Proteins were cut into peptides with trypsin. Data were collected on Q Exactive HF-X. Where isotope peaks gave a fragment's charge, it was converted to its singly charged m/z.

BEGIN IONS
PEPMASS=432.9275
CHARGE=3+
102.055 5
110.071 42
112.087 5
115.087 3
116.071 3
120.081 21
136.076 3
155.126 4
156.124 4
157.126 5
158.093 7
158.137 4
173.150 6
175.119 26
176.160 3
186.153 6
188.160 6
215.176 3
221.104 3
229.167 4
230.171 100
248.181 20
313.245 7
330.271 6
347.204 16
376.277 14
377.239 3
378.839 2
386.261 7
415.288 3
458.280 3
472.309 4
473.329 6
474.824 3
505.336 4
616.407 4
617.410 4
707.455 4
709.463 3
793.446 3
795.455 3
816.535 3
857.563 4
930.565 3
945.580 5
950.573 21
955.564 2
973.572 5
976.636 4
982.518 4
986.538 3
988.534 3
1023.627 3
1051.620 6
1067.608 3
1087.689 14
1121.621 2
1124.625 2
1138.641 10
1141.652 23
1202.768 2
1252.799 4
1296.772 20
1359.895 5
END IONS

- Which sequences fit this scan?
  1) [TMT6plex]-FTK[TMT6plex]DTAR [fairly confident, 90%]

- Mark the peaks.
  immonium R-NH3 = 112.087; immonium F = 120.081; y(1)-NH3 = 158.093; y(1) = 175.119; whole tag = 230.171; y(3) = 347.204; b(1) = 377.239; b(4) = 950.573; a(5) = 1023.627; b(5) = 1051.620; parent = 1296.772